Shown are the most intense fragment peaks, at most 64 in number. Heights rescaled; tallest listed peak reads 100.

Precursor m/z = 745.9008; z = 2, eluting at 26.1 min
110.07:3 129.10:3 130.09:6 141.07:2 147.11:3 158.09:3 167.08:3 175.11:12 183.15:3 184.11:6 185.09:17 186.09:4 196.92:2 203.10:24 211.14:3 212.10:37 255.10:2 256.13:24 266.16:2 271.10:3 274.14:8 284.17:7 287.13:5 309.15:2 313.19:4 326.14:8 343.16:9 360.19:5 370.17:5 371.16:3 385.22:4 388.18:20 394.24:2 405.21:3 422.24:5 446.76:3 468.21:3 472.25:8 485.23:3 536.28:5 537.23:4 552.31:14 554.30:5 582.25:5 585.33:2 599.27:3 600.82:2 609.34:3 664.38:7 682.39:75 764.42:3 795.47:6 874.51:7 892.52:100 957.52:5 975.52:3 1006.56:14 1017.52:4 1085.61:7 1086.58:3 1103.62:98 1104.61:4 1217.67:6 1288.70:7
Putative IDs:
  TTANPNPLPLSTHK - 99%
Calculated monoisotopic mass: 1489.7889 Da; Matched intensity: 91%; Cleavages seen: 12 of 13; Protein's organism: Sordaria macrospora; Order taken from the database: none
Marked peaks:
  110.07 Imm-H
  129.10 y1-H2O
  130.09 y1-NH3
  147.11 y1
  158.09 int. AN-CO
  175.11 a2
  183.15 int. PL-CO
  184.11 int. NP-CO
  185.09 b2-H2O
  186.09 int. AN
  203.10 b2
  211.14 int. PL
  212.10 int. NP
  256.13 b3-H2O
  266.16 y2-H2O
  274.14 b3
  284.17 y2
  287.13 int. TAN
  309.15 int. PNP
  326.14 int. NPN
  360.19 a4
  370.17 b4-H2O
  371.16 b4-NH3
  385.22 y3
  388.18 b4
  422.24 int. PNPL
  446.76 y8^2+
  468.21 b5-NH3
  472.25 y4
  485.23 b5
  536.28 int. PLSTH
  552.31 y10^2+
  582.25 b6-NH3
  585.33 y5
  599.27 b6
  600.82 y11-NH3^2+
  609.34 y11^2+
  664.38 y6-H2O
  682.39 y6
  795.47 y7
  874.51 y8-H2O
  892.52 y8
  1006.56 y9
  1085.61 y10-H2O
  1086.58 y10-NH3
  1103.62 y10
  1217.67 y11
  1288.70 y12

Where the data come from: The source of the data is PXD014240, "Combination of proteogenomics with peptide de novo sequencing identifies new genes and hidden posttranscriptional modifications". The origin of the sample is Sordaria macrospora. Protease used: trypsin.